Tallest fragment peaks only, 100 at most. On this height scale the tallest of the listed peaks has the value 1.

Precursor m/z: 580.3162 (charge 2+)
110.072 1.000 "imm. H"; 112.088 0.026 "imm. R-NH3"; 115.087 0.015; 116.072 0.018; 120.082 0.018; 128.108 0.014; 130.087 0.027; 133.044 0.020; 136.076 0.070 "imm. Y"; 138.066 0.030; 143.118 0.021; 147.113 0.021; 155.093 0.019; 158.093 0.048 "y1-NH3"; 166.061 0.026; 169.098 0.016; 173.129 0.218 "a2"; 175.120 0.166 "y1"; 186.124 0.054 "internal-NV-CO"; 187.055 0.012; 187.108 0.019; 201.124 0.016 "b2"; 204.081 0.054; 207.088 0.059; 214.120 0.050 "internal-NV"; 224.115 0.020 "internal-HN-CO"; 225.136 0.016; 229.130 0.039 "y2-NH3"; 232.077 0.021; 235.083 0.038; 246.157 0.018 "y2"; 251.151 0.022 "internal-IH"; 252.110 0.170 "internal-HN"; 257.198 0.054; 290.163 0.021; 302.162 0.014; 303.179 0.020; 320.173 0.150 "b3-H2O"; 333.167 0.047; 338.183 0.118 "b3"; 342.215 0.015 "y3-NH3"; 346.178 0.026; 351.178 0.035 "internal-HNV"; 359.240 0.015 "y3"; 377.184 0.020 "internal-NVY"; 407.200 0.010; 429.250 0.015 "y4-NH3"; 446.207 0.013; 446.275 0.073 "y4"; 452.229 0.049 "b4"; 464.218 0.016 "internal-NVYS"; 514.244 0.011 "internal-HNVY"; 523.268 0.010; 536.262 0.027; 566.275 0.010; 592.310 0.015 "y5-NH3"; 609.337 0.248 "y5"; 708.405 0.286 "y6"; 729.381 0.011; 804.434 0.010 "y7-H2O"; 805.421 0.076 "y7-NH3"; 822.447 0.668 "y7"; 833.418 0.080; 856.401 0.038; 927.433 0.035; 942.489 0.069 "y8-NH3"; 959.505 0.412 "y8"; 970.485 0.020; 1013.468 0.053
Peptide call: SIHNVYSLAR
Assignment confidence: very strong, 99%
PTMs: none | Elemental formula: C51H82N16O15 | Theoretical neutral mass: 1158.6146 Da | Backbone bonds with an ion: 8 of 9 | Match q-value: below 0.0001

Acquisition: Sample details: material: cell pellet. For digestion, trypsin was used. Recorded on Q Exactive.